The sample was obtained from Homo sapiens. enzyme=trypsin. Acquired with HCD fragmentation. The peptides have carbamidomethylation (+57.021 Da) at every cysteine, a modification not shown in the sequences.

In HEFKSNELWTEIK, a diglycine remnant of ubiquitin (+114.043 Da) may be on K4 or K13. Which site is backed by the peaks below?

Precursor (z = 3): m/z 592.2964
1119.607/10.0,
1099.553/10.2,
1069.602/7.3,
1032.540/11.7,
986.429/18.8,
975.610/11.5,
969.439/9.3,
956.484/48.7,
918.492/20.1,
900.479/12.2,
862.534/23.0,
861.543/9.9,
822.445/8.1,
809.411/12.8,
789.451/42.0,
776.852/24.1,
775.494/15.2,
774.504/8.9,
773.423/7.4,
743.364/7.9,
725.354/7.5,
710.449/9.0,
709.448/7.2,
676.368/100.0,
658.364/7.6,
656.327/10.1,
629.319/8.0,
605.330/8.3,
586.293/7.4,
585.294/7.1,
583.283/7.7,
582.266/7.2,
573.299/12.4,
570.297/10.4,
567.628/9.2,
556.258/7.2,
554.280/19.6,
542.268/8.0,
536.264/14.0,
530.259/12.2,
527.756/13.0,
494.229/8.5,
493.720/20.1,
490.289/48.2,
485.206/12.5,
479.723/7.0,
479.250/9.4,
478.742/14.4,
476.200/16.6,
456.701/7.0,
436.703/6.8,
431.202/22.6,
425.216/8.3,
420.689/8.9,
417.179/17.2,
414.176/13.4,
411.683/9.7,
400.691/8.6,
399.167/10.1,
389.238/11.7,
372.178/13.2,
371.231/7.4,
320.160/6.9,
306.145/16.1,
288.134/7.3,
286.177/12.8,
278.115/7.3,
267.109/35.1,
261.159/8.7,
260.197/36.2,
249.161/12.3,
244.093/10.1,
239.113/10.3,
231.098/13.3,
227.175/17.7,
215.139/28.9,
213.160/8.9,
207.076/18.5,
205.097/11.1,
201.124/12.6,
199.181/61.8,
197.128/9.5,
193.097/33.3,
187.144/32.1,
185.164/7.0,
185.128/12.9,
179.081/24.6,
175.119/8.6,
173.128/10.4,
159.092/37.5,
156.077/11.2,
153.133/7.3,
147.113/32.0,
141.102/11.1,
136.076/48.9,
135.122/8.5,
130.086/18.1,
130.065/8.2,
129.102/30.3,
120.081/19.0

Localization to K4 is in line with y4 at 490.289, y5 at 676.368 and y6 at 789.451; localization to K13 is not. Position of the modification: K4. Written out: HEFK[+114.0429]SNELWTEIK.

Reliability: 99%
Fragment ions:
120.08 → imm F
129.10 → y1-H2O
130.09 → y1-NH3
147.11 → y1
159.09 → imm W
239.11 → a2
260.20 → y2
267.11 → b2
371.23 → y3-H2O
372.18 → b5++
389.24 → y3
399.17 → internal-WTE-H2O
414.18 → b3
417.18 → internal-WTE
420.69 → b6-NH3++
485.21 → b7-NH3++
490.29 → y4
493.72 → b7++
494.23 → b7++ M+1
530.26 → internal-ELWT
586.29 → precursor-H2O+++
656.33 → b4
658.36 → y5-H2O
676.37 → y5
789.45 → y6
900.48 → y7-H2O
918.49 → y7
986.43 → b7
1032.54 → y8